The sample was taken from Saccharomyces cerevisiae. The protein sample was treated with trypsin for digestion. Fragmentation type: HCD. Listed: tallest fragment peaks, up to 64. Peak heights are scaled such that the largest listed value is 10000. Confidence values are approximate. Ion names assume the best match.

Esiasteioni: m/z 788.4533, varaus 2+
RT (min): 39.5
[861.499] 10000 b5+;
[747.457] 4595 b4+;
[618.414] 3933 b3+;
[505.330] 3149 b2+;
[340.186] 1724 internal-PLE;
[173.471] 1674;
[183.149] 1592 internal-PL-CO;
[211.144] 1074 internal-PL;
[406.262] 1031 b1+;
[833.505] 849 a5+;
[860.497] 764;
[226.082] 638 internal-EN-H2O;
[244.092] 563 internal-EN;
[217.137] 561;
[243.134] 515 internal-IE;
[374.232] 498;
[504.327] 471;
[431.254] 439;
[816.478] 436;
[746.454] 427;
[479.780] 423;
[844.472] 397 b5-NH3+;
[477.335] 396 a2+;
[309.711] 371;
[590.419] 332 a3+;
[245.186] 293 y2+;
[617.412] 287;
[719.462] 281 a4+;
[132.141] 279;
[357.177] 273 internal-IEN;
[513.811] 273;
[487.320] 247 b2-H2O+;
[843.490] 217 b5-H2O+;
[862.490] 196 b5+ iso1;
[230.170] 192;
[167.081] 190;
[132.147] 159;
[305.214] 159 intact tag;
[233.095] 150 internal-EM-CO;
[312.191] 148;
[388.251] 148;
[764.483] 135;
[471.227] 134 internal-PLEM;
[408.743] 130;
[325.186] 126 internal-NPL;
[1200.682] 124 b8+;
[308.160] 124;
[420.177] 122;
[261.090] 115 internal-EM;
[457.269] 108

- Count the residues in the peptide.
  11 residues.

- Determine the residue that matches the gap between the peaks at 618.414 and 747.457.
  Spacing 129.043 -> glutamate (E), residue mass 129.043.

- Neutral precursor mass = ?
  1574.892 Da, i.e. (m/z − 1.00728) × 2.

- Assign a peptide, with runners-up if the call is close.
  1. (itraq8)-TVIENPLEMLL 99%

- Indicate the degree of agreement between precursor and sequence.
  Compared with the calculated m/z (788.4521), the error amounts to +1.5 ppm.